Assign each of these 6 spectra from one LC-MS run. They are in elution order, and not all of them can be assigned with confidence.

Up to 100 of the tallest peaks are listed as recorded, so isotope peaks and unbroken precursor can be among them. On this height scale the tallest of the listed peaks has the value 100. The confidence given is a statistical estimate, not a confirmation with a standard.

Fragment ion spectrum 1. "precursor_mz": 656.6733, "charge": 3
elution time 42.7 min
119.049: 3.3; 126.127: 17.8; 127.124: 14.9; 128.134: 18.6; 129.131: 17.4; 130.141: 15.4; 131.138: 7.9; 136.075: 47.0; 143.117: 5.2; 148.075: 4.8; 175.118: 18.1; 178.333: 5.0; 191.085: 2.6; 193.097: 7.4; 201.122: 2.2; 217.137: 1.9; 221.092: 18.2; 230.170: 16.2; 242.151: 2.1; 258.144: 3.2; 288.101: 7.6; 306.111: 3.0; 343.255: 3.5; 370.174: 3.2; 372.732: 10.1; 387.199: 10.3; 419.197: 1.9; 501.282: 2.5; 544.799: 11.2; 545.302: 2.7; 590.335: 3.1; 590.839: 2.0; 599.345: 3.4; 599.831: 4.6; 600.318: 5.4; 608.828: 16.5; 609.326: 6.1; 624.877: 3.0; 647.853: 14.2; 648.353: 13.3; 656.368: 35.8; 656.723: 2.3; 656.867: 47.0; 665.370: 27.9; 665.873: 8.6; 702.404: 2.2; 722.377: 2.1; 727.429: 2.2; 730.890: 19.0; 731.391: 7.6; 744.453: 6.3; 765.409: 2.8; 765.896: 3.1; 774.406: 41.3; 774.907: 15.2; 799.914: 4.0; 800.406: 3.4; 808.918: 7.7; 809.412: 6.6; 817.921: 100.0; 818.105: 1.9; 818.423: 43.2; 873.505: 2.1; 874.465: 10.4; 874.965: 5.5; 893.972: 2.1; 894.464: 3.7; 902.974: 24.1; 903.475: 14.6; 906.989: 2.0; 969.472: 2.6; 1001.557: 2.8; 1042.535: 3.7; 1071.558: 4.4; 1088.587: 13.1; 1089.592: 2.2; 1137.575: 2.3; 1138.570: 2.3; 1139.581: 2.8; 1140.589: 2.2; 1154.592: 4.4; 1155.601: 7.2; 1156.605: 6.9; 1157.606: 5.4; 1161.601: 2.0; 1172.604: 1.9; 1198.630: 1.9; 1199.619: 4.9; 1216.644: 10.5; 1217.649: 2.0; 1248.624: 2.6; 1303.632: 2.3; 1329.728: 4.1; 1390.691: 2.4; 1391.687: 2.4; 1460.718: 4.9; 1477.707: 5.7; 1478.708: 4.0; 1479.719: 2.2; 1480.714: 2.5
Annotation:
- 175.118: y1
- 387.199: y3
- 744.453: y4
- 372.732: y4²⁺
- 873.505: y5
- 1001.557: y6
- 501.282: y6²⁺
- 1088.587: y7
- 544.799: y7²⁺
- 1216.644: y8
- 608.828: y8²⁺
- 1329.728: y9
- 665.370: y9²⁺
- 730.890: y10²⁺
- 774.406: y11²⁺
- 817.921: y12²⁺
- 874.465: y13²⁺
- 902.974: y14²⁺
- 221.092: b2
- 370.174: y3-NH3
- 727.429: y4-NH3
- 1071.558: y7-NH3
- 1198.630: y8-H2O
- 1199.619: y8-NH3
- 600.318: y8-NH3²⁺
- 722.377: y10-NH3²⁺
- 765.896: y11-NH3²⁺
- 808.918: y12-H2O²⁺
- 893.972: y14-H2O²⁺
- 894.464: y14-NH3²⁺
- 193.097: a2
- 201.122: int. IS
- 242.151: int. IQ
- 258.144: int. GIS
- 288.101: int. SSM-H2O
- 306.111: int. SSM
- 419.197: int. ISSM
- 136.075: imm(Y)
- 230.170: whole tag
- 126.127: reporter
- 127.124: reporter
- 128.134: reporter
- 129.131: reporter
- 130.141: reporter
- 131.138: reporter
- 545.302: y7²⁺ iso1
- 609.326: y8²⁺ iso1
- 665.873: y9²⁺ iso1
- 731.391: y10²⁺ iso1
- 774.907: y11²⁺ iso1
- 818.423: y12²⁺ iso1
- 874.965: y13²⁺ iso1
- 903.475: y14²⁺ iso1
- 1089.592: y7 iso1
- 1217.649: y8 iso1
Matches:
#1 YGISSMIQSQEK(tmt)PDR, probability 99%
Mods: a TMT 6/10/11-plex tag on K12 | Species: Homo sapiens

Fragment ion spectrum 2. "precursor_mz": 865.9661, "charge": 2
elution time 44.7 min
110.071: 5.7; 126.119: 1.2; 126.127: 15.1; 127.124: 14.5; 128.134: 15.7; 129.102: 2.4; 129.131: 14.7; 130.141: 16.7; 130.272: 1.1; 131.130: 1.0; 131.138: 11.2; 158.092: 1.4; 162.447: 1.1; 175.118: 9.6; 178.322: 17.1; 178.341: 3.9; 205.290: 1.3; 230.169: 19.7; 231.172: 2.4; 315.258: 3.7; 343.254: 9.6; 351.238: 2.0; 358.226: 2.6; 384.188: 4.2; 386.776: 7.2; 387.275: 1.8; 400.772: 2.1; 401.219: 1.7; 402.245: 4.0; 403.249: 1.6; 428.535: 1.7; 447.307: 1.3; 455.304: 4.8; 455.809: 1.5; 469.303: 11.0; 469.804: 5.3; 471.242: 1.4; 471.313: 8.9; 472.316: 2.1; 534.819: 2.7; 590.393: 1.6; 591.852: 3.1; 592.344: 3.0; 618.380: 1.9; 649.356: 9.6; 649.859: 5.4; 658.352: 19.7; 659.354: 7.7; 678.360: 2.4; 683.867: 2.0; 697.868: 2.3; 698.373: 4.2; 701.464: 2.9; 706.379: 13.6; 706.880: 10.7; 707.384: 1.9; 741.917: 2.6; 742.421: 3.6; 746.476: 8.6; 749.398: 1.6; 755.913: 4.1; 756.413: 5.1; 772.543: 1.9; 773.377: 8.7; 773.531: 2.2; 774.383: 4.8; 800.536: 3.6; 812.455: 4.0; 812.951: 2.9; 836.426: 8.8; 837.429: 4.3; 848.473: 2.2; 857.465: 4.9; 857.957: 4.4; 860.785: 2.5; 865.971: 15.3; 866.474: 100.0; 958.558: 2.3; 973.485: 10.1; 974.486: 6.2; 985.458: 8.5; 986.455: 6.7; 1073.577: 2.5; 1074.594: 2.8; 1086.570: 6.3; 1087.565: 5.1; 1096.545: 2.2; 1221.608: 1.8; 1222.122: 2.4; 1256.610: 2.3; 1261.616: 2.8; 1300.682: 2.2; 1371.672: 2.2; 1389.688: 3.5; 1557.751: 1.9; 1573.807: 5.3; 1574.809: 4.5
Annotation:
- 175.118: y1
- 401.219: y3
- 658.352: y6
- 773.377: y7
- 985.458: y9
- 746.476: b4
- 958.558: b6
- 1073.577: b7
- 158.092: y1-NH3
- 384.188: y3-NH3
- 857.465: precursor-NH3²⁺
- 865.971: precursor²⁺
- 230.169: whole tag
- 126.119: reporter
- 126.127: reporter
- 127.124: reporter
- 128.134: reporter
- 129.131: reporter
- 130.141: reporter
- 131.138: reporter
- 231.172: whole tag iso1
- 659.354: y6 iso1
- 774.383: y7 iso1
- 986.455: y9 iso1
Matches:
#1 IQFK(tmt)PDDGISPER, probability 70%
#2 something else, probability 30%

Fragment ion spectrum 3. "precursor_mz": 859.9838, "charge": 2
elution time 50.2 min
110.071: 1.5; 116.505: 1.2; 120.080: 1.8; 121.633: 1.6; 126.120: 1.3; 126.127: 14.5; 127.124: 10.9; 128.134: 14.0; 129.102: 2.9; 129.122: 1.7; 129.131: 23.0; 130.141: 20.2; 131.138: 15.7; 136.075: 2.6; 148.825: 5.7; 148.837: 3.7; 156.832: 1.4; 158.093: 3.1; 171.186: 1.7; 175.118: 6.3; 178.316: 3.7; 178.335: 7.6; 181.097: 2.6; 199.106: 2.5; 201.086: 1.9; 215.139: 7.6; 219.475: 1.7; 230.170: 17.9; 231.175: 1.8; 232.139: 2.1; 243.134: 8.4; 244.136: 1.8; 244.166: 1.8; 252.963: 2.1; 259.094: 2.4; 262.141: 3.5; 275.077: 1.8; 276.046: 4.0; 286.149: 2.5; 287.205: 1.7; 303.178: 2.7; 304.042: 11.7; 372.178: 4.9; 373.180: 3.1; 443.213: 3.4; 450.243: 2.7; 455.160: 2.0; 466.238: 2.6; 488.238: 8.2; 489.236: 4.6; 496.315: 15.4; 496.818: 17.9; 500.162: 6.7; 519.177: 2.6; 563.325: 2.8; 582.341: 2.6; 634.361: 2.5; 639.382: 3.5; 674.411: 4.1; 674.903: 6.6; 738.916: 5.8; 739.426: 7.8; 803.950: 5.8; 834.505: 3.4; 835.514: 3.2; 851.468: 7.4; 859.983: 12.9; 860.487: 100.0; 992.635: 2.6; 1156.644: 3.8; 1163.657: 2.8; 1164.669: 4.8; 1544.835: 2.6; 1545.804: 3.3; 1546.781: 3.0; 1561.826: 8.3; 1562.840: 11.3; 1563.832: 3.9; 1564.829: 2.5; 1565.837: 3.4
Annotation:
- 175.118: y1
- 232.139: y2
- 303.178: y3
- 450.243: y4
- 563.325: y5
- 634.361: y6
- 496.315: y7²⁺
- 1163.657: y9
- 582.341: y9²⁺
- 674.411: y11²⁺
- 738.916: y12²⁺
- 243.134: b2
- 372.178: b3
- 443.213: b4
- 1156.644: b9
- 1544.835: b13
- 158.093: y1-NH3
- 286.149: y3-NH3
- 215.139: a2
- 851.468: precursor-NH3²⁺
- 859.983: precursor²⁺
- 120.080: imm(F)
- 230.170: whole tag
- 126.120: reporter
- 126.127: reporter
- 127.124: reporter
- 128.134: reporter
- 129.131: reporter
- 130.141: reporter
- 131.138: reporter
- 231.175: whole tag iso1
- 244.136: b2 iso1
- 496.818: y7²⁺ iso1
Matches:
#1 IEEALGDK(tmt)AIFAGR, probability 99%
Mods: a TMT 6/10/11-plex tag on K8 | Species: Homo sapiens

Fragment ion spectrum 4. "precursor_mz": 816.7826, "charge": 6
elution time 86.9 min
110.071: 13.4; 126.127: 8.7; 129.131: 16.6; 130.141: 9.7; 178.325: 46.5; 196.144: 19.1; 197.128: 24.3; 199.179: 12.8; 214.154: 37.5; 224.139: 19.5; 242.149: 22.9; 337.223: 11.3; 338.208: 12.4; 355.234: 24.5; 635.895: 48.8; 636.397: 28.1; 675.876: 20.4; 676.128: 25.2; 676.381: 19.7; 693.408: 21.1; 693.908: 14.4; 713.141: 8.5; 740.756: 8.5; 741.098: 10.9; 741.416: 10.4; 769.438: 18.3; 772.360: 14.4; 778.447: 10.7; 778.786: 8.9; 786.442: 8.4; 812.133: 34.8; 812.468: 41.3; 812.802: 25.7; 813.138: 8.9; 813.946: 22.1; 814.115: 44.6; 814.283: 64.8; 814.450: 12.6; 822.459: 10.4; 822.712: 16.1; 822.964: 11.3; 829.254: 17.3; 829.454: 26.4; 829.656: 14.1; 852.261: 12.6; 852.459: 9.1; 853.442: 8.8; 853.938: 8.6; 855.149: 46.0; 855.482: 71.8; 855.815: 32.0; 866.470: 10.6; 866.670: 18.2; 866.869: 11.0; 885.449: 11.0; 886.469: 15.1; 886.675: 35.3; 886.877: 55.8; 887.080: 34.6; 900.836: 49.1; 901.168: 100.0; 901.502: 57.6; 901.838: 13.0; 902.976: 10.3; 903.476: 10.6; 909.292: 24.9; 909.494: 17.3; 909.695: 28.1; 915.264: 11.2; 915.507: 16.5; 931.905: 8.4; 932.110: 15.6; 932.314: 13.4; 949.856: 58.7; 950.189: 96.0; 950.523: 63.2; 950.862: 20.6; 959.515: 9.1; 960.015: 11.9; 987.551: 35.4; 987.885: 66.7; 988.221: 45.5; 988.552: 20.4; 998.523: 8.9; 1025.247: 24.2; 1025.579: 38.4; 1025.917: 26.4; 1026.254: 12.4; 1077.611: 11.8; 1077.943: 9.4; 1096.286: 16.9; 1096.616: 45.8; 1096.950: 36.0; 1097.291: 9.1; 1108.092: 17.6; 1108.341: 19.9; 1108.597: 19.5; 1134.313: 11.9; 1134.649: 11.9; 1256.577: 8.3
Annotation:
- 635.895: y9²⁺
- 693.408: y10²⁺
- 786.442: y12²⁺
- 740.756: y15³⁺
- 778.447: y16³⁺
- 812.133: y17³⁺
- 855.149: y18³⁺
- 900.836: y19³⁺
- 949.856: y20³⁺
- 987.551: y21³⁺
- 1025.247: y22³⁺
- 1096.286: y25³⁺
- 242.149: b2
- 355.234: b3
- 224.139: b2-H2O
- 337.223: b3-H2O
- 338.208: b3-NH3
- 902.976: b17-H2O²⁺
- 959.515: b18-H2O²⁺
- 960.015: b18-NH3²⁺
- 214.154: a2
- 813.946: precursor-NH3⁶⁺
- 110.071: imm(H)
- 126.127: reporter
- 129.131: reporter
- 130.141: reporter
- 636.397: y9²⁺ iso1
- 693.908: y10²⁺ iso1
- 778.786: y16³⁺ iso1
- 812.468: y17³⁺ iso1
- 812.802: y17³⁺ iso2
- 813.138: y17³⁺ iso3
- 814.115: precursor-NH3⁶⁺ iso1
- 814.283: precursor-NH3⁶⁺ iso2
- 814.450: precursor-NH3⁶⁺ iso3
- 855.482: y18³⁺ iso1
- 855.815: y18³⁺ iso2
- 901.168: y19³⁺ iso1
- 901.502: y19³⁺ iso2
- 901.838: y19³⁺ iso3
- 903.476: b17-H2O²⁺ iso1
- 950.189: y20³⁺ iso1
- 950.523: y20³⁺ iso2
- 950.862: y20³⁺ iso3
- 987.885: y21³⁺ iso1
- 988.221: y21³⁺ iso2
- 988.552: y21³⁺ iso3
- 1025.579: y22³⁺ iso1
- 1025.917: y22³⁺ iso2
- 1026.254: y22³⁺ iso3
- 1096.616: y25³⁺ iso1
- 1096.950: y25³⁺ iso2
- 1097.291: y25³⁺ iso3
Matches:
#1 QLLLTADDRVNPC(cam)IGGVILFHETLYQK(tmt)ADDGRPFPQVIK(tmt), probability 90%
Mods: carbamidomethylation on C13, a TMT 6/10/11-plex tag on K27 and a TMT 6/10/11-plex tag on K39 | Species: Homo sapiens

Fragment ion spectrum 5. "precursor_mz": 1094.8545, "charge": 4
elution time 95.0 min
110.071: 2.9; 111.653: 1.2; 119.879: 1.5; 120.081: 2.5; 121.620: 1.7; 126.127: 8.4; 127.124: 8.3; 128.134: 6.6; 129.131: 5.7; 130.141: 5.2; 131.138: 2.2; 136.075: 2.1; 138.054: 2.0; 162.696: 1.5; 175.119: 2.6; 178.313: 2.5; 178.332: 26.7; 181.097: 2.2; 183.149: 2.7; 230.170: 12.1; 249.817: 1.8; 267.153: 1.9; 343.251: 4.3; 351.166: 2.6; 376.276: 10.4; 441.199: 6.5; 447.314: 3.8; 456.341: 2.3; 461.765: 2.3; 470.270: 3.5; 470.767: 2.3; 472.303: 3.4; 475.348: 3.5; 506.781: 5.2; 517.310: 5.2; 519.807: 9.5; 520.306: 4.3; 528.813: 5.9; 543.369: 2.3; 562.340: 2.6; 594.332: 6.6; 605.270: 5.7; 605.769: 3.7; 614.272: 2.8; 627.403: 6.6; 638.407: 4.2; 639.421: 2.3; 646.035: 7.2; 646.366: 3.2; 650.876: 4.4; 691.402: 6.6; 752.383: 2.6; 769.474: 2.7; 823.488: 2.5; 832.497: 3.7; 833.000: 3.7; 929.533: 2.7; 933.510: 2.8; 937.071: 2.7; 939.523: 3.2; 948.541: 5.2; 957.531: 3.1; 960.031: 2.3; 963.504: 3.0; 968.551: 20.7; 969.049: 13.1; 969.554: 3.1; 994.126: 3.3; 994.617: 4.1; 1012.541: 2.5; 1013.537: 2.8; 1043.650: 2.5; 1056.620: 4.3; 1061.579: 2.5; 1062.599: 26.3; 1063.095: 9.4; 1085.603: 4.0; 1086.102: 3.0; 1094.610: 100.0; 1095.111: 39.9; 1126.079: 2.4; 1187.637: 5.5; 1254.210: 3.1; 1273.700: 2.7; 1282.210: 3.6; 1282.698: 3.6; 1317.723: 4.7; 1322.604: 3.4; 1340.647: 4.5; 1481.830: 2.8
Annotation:
- 175.119: y1
- 517.310: y5
- 968.551: y15²⁺
- 646.035: y15³⁺
- 1282.210: y22²⁺
- 1317.723: y23²⁺
- 343.251: b1
- 456.341: b2
- 543.369: b3
- 769.474: b5
- 957.531: b7
- 1056.620: b8
- 1187.637: b9
- 960.031: y15-NH3²⁺
- 1273.700: y22-NH3²⁺
- 939.523: b7-H2O
- 1094.610: precursor⁴⁺
- 110.071: imm(H)
- 230.170: whole tag
- 126.127: reporter
- 127.124: reporter
- 128.134: reporter
- 129.131: reporter
- 130.141: reporter
- 131.138: reporter
- 646.366: y15³⁺ iso1
- 969.049: y15²⁺ iso1
- 969.554: y15²⁺ iso2
Matches:
#1 (tmt)-LISPESTVMLLEAQAATGGIIDPHRNEK(tmt)LTVDSAIAR with an M+1 precursor, probability 85%
#2 something else, probability 15%
Mods: a TMT 6/10/11-plex tag on the N-terminus and a TMT 6/10/11-plex tag on K28 | Species: Homo sapiens

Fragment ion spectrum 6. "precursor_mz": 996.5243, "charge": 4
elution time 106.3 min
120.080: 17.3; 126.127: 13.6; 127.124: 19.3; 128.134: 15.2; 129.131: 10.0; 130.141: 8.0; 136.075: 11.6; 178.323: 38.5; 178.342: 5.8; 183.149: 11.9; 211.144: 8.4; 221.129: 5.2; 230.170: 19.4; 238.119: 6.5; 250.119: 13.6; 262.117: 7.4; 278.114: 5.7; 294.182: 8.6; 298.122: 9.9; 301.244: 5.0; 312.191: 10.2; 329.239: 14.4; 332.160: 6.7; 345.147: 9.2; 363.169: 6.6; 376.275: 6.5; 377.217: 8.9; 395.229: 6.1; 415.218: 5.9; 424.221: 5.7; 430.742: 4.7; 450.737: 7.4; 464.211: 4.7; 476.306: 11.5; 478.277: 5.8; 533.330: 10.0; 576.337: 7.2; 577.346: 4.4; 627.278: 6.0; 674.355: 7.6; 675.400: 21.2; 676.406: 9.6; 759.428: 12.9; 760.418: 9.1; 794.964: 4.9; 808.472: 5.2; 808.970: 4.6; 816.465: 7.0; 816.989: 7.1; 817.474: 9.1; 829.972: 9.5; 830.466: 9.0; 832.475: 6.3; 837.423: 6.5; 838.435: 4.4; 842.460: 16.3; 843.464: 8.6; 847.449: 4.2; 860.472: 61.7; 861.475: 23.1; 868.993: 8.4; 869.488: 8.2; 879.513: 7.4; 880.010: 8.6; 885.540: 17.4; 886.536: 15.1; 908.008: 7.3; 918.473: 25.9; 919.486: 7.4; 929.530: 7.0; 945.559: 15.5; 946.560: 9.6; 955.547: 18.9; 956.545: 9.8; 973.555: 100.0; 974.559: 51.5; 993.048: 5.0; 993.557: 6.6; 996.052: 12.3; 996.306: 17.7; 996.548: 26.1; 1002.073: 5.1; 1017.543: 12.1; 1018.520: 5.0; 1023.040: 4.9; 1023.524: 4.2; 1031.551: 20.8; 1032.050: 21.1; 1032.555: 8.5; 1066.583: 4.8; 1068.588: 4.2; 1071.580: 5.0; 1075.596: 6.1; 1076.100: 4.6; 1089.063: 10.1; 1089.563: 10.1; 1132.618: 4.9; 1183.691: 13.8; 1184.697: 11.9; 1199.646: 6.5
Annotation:
- 868.993: y14²⁺
- 1031.551: y17²⁺
- 1089.063: y18²⁺
- 760.418: b5
- 847.449: b6
- 918.473: b7
- 1017.543: b8
- 860.472: y14-NH3²⁺
- 1023.040: y17-NH3²⁺
- 1199.646: b10-H2O
- 363.169: int. FQS
- 120.080: imm(F)
- 230.170: whole tag
- 126.127: reporter
- 127.124: reporter
- 128.134: reporter
- 129.131: reporter
- 130.141: reporter
- 869.488: y14²⁺ iso1
- 1032.050: y17²⁺ iso1
- 1032.555: y17²⁺ iso2
- 1089.563: y18²⁺ iso1
Matches:
#1 (tmt)-SITNDSAVLSLFQSIN(deam)GMHPQLLELLNQLDERR with an M+1 precursor, probability 80%
#2 something else, probability 20%

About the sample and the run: The analysed material came from Homo sapiens. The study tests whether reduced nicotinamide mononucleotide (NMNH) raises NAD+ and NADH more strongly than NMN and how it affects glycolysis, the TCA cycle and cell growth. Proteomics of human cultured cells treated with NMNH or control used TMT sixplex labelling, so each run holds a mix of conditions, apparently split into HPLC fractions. The sample: material: cultured cells. Proteolysis: trypsin. Run on Orbitrap Fusion Lumos, fragmented with HCD.